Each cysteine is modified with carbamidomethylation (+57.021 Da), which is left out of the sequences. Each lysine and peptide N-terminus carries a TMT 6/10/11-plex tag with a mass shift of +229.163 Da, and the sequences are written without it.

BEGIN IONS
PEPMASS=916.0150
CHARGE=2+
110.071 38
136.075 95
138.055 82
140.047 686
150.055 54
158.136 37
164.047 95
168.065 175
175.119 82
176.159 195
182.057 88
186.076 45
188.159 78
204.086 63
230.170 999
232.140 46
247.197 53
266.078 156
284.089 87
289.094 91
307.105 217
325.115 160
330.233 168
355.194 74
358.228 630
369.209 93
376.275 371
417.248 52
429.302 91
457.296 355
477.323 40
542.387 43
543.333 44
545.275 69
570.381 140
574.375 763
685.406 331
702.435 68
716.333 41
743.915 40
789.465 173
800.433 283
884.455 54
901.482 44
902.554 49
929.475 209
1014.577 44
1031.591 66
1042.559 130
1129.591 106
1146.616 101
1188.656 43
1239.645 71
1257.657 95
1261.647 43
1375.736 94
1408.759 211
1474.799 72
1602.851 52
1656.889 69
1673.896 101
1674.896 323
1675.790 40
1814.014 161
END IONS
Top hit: QVIDDEISQPTK
Assignment confidence: very high
Not ruled out: none in contention
Modifications: only the fixed ones | Molecular formula: C74[13C]8H137N17[15N]2O27 | Calculated monoisotopic mass: 1830.0140 Da | Precursor error: +0.8 ppm | Backbone bonds with an ion: 11 of 11 | Measured neutral mass: 1830.015 Da
Assigned peaks: 376.275 y1 | 477.323 y2 | 574.375 y3 | 702.435 y4 | 789.465 y5 | 902.554 y6 | 1031.591 y7 | 1146.616 y8 | 1261.647 y9 | 358.228 b1 | 457.296 b2 | 570.381 b3 | 685.406 b4 | 800.433 b5 | 929.475 b6 | 1042.559 b7 | 1129.591 b8 | 1257.657 b9 | 1239.645 b9-H2O | 330.233 a1 | 429.302 a2 | 542.387 a3 | 901.482 a6 | 230.170 whole tag

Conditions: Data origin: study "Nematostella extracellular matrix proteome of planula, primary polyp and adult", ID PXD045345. The analysed material came from Nematostella vectensis. Cleavage enzyme: trypsin. These spectra were measured on Q Exactive.